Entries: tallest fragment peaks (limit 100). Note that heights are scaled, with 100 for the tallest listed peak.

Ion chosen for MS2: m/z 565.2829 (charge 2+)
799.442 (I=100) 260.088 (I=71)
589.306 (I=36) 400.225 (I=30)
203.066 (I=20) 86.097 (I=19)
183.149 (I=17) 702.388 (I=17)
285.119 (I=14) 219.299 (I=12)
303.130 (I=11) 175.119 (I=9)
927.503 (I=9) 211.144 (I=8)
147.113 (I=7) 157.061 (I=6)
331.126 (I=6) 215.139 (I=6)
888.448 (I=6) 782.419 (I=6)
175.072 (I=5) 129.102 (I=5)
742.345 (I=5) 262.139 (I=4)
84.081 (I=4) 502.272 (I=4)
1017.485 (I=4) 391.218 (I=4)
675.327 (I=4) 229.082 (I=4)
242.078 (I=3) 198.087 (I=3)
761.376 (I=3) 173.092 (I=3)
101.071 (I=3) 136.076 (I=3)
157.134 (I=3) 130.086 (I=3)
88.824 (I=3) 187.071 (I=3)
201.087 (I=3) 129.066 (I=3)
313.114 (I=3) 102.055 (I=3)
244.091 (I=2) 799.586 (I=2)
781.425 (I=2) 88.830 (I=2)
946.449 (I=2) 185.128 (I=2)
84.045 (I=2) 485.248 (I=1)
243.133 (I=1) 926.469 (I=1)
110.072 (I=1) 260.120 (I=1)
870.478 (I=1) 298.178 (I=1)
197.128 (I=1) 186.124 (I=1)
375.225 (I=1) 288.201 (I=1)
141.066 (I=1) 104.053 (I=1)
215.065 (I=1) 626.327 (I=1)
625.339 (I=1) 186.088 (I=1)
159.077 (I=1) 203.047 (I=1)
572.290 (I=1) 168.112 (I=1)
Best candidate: SDGAPLSNNVR
Confidence: almost certain
Other contenders: nothing close
PTMs: none
Monoisotopic mass: 1128.5523 Da
Error: -1.0 ppm
Matched intensity: 74%
Bonds covered: 7 of 10
Protein match: Terribly reduced optic lobes, isoform BD (trol, A0ACD4DAU3)
Residues: 3644-3654
Fragment annotation:
86.097	imm. L/I
101.071	internal GA-CO
129.066	internal GA
175.072	a2
175.119	y1
183.149	internal PL-CO
203.066	b2
211.144	internal PL
242.078	b3-H2O
244.091	internal DGA
260.088	b3
298.178	internal PLS
303.130	a4
313.114	b4-H2O
331.126	b4
391.218	y7-H2O 2+
400.225	y7 2+
485.248	y4-NH3
502.272	y4
589.306	y5
702.388	y6
781.425	y7-H2O
782.419	y7-NH3
799.442	y7
870.478	y8
927.503	y9

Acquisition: The analysed material came from Drosophila melanogaster. Experimental condition: material: flight muscle. Proteolytic enzyme: trypsin. Recorded with HCD fragmentation (instrument: Q Exactive HF).